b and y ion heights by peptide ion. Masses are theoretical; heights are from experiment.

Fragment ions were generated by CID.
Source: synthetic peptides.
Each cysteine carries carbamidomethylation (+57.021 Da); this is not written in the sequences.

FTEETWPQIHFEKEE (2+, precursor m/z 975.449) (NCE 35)
(277.103, 1) y2,
(378.166, 2) b3,
(405.198, 6) y3,
(466.230, 1) y7²⁺,
(507.209, 3) b4,
(530.259, 1) y8²⁺,
(534.241, 6) y4,
(578.785, 1) y9²⁺,
(608.256, 4) b5,
(635.299, 1) b10²⁺,
(671.825, 2) y10²⁺,
(681.309, 10) y5,
(708.833, 1) b11²⁺,
(722.349, 1) y11²⁺,
(773.354, 2) b12²⁺,
(786.870, 6) y12²⁺,
(794.336, 9) b6,
(818.368, 31) y6,
(837.402, 3) b13²⁺,
(851.391, 9) y13²⁺,
(891.388, 1) b7,
(901.915, 37) y14²⁺,
(901.923, 37) b14²⁺,
(931.452, 10) y7,
(1019.447, 2) b8,
(1059.510, 2) y8,
(1132.531, 6) b9,
(1156.563, 100) y9,
(1269.590, 16) b10,
(1342.643, 23) y10,
(1416.658, 9) b11,
(1443.690, 10) y11,
(1545.701, 10) b12,
(1572.733, 2) y12,
(1673.796, 1) b13,
(1701.776, 1) y13

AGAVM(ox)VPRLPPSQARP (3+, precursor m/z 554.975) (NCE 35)
(172.108, 1) y3²⁺,
(200.103, 5) b3,
(236.137, 1) y4²⁺,
(272.172, 1) y2,
(299.171, 6) b4,
(328.180, 2) y6²⁺,
(343.209, 1) y3,
(376.706, 15) y7²⁺,
(399.718, 3) b8²⁺,
(433.248, 1) y8²⁺,
(446.207, 5) b5,
(456.260, 13) b9²⁺,
(471.267, 1) y4,
(504.787, 12) b10²⁺,
(511.299, 8) y9²⁺,
(545.275, 17) b6,
(558.299, 1) y5,
(559.825, 6) y10²⁺,
(596.829, 1) b12²⁺,
(609.359, 20) y11²⁺,
(642.328, 1) b7,
(655.352, 14) y6,
(660.858, 1) b13²⁺,
(682.877, 100) y12²⁺,
(732.411, 28) y13²⁺,
(752.405, 11) y7,
(767.930, 10) y14²⁺,
(774.427, 8) b15²⁺,
(796.440, 14) y15²⁺,
(798.429, 1) b8,
(865.489, 2) y8,
(911.513, 5) b9,
(1021.590, 1) y9,
(1118.643, 1) y10,
(1320.709, 1) b13

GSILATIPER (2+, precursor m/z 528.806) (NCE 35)
(175.119, 1) y1,
(258.145, 9) b3,
(304.162, 1) y2,
(308.177, 1) y5²⁺,
(371.229, 25) b4,
(401.214, 100) y3,
(442.266, 43) b5,
(456.779, 8) y8²⁺,
(500.295, 2) y9²⁺,
(514.298, 38) y4,
(543.314, 16) b6,
(615.346, 72) y5,
(656.398, 44) b7,
(686.383, 57) y6,
(753.451, 1) b8,
(799.467, 20) y7,
(882.493, 2) b9,
(912.551, 1) y8

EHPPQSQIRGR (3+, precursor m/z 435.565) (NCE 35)
(182.584, 1) b3²⁺,
(231.111, 1) b4²⁺,
(232.140, 1) y2,
(251.166, 1) y4²⁺,
(267.109, 8) b2,
(315.196, 1) y5²⁺,
(338.656, 1) b6²⁺,
(358.712, 1) y6²⁺,
(364.162, 1) b3,
(388.242, 1) y3,
(402.685, 1) b7²⁺,
(422.741, 1) y7²⁺,
(461.214, 1) b4,
(471.267, 5) y8²⁺,
(501.326, 1) y4,
(519.794, 100) y9²⁺,
(565.789, 1) b10²⁺,
(588.323, 1) y10²⁺,
(589.273, 1) b5,
(716.416, 1) y6,
(804.363, 1) b7

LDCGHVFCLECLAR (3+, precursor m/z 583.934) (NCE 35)
(175.119, 2) y1,
(229.118, 7) b2,
(246.156, 7) y2,
(260.139, 2) y4²⁺,
(292.118, 1) b5²⁺,
(324.660, 3) y5²⁺,
(341.652, 1) b6²⁺,
(359.240, 9) y3,
(381.202, 5) y6²⁺,
(389.149, 2) b3,
(415.187, 5) b7²⁺,
(446.170, 1) b4,
(461.218, 8) y7²⁺,
(495.202, 23) b8²⁺,
(519.271, 49) y4,
(534.752, 8) y8²⁺,
(551.744, 21) b9²⁺,
(616.265, 20) b10²⁺,
(648.313, 45) y5,
(652.816, 2) y10²⁺,
(681.326, 11) y11²⁺,
(682.298, 8) b6,
(696.281, 8) b11²⁺,
(752.823, 9) b12²⁺,
(761.342, 100) y12²⁺,
(761.397, 100) y6,
(788.341, 5) b13²⁺,
(818.855, 40) y13²⁺,
(829.366, 8) b7,
(921.428, 6) y7,
(989.397, 11) b8,
(1068.496, 2) y8,
(1102.481, 4) b9,
(1167.565, 1) y9,
(1231.523, 2) b10

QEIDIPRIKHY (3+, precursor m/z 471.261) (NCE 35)
(182.081, 11) y1,
(224.121, 1) y3²⁺,
(258.108, 2) b2,
(319.140, 21) y2,
(358.714, 1) y5²⁺,
(371.193, 2) b3,
(407.240, 32) y6²⁺,
(447.235, 2) y3,
(463.782, 100) y7²⁺,
(483.274, 1) b8²⁺,
(486.219, 4) b4,
(521.296, 82) y8²⁺,
(547.322, 3) b9²⁺,
(560.319, 1) y4,
(577.838, 45) y9²⁺,
(615.851, 17) b10²⁺,
(642.359, 3) y10²⁺,
(696.356, 1) b6,
(716.420, 1) y5,
(813.473, 1) y6,
(965.541, 1) b8,
(1093.636, 1) b9

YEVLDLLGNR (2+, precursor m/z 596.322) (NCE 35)
(175.119, 2) y1,
(289.162, 8) y2,
(293.113, 72) b2,
(344.193, 1) y6²⁺,
(346.183, 81) y3,
(392.182, 42) b3,
(450.269, 6) y8²⁺,
(459.267, 41) y4,
(505.266, 19) b4,
(514.790, 1) y9²⁺,
(572.352, 29) y5,
(620.293, 17) b5,
(687.378, 74) y6,
(733.377, 27) b6,
(800.462, 80) y7,
(846.461, 53) b7,
(899.531, 100) y8,
(903.482, 8) b8,
(1017.525, 4) b9,
(1028.573, 3) y9

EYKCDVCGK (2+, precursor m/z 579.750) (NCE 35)
(204.134, 9) y2,
(232.120, 2) y4²⁺,
(289.634, 1) y5²⁺,
(293.113, 2) b2,
(364.165, 10) y3,
(398.171, 4) b6²⁺,
(421.208, 7) b3,
(433.697, 27) y7²⁺,
(463.233, 31) y4,
(506.697, 20) b8²⁺,
(515.228, 100) y8²⁺,
(696.266, 14) b5,
(738.291, 30) y6,
(795.334, 7) b6,
(866.386, 10) y7,
(955.365, 14) b7,
(1012.386, 16) b8,
(1029.449, 8) y8

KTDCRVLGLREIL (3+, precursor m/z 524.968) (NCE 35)
(173.092, 1) b3²⁺,
(230.150, 2) b2,
(245.186, 1) y2,
(253.107, 1) b4²⁺,
(322.211, 1) y5²⁺,
(331.158, 1) b5²⁺,
(345.177, 11) b3,
(350.721, 1) y6²⁺,
(374.229, 1) y3,
(380.692, 1) b6²⁺,
(407.263, 1) y7²⁺,
(505.208, 1) b4,
(530.330, 1) y4,
(534.848, 1) y9²⁺,
(600.338, 1) b10²⁺,
(614.863, 80) y10²⁺,
(643.414, 1) y5,
(661.309, 1) b5,
(664.859, 3) b11²⁺,
(672.377, 63) y11²⁺,
(700.435, 11) y6,
(721.401, 5) b12²⁺,
(722.901, 100) y12²⁺,
(760.377, 1) b6,
(813.519, 2) y7,
(873.461, 1) b7,
(912.588, 1) y8,
(930.483, 1) b8,
(1228.719, 1) y10

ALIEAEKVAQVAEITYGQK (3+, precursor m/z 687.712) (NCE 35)
(248.132, 1) y4²⁺,
(275.171, 4) y2,
(298.213, 8) b3,
(332.193, 21) y3,
(355.198, 2) y6²⁺,
(378.219, 1) b7²⁺,
(419.719, 3) y7²⁺,
(427.255, 13) b4,
(455.237, 10) y8²⁺,
(463.271, 5) b9²⁺,
(495.256, 68) y4,
(498.292, 7) b5,
(504.772, 7) y9²⁺,
(527.301, 54) b10²⁺,
(568.801, 11) y10²⁺,
(576.835, 100) b11²⁺,
(596.304, 61) y5,
(604.320, 8) y11²⁺,
(612.353, 43) b12²⁺,
(627.335, 31) b6,
(676.875, 75) b13²⁺,
(709.388, 50) y6,
(717.901, 5) y13²⁺,
(733.417, 24) b14²⁺,
(755.430, 5) b7,
(782.422, 15) y14²⁺,
(783.940, 88) b15²⁺,
(817.941, 28) y15²⁺,
(838.430, 82) y7,
(854.498, 13) b8,
(865.472, 8) b16²⁺,
(882.462, 56) y16²⁺,
(893.983, 17) b17²⁺,
(909.468, 61) y8,
(925.535, 26) b9,
(939.004, 46) y17²⁺,
(958.012, 31) b18²⁺,
(995.546, 1) y18²⁺,
(1008.536, 14) y9,
(1053.594, 25) b10,
(1136.595, 4) y10,
(1152.662, 12) b11,
(1207.632, 1) y11,
(1223.699, 6) b12,
(1306.700, 1) y12,
(1352.742, 4) b13,
(1465.826, 2) b14,
(1566.874, 1) b15